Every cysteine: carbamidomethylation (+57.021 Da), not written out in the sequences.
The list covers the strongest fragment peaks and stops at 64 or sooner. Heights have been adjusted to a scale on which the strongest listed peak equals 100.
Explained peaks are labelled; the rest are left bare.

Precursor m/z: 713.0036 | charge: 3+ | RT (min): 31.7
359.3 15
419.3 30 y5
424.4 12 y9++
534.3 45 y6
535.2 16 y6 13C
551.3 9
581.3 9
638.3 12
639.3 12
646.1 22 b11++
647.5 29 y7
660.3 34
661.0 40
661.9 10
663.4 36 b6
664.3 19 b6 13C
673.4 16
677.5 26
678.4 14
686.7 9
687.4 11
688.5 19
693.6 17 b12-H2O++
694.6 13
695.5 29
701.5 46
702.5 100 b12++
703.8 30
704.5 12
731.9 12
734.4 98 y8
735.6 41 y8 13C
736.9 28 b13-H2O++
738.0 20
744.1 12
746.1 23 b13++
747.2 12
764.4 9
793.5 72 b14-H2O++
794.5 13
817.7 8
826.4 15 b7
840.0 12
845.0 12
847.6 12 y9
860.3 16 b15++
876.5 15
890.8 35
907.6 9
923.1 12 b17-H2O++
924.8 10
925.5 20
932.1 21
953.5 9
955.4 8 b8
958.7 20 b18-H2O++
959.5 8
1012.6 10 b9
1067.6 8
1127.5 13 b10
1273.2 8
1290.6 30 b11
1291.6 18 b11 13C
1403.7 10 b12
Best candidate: VGTEYIYEGDYISLDGSAGK (confident)
Mods: none; Calculated mass: 2135.9899 Da; Explained intensity: 55%; Bonds covered: 10 of 19; Measured neutral mass: 2135.989 Da; Residues whose order the peaks leave open: V1-I6, G16-K20

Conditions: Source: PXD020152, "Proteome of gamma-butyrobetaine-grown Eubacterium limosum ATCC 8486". Sample species: Eubacterium limosum. Sample conditions: strain: ATCC 8486; genome: CP019962.1; material: cells; treatment: gamma-butyrobetaine as growth substrate; dose: 50 mM; medium: defined anaerobic low salt medium. Peptides were produced with trypsin as the protease. Instrument of acquisition: Orbitrap Fusion. Expect fragment mass errors of up to 0.5 m/z.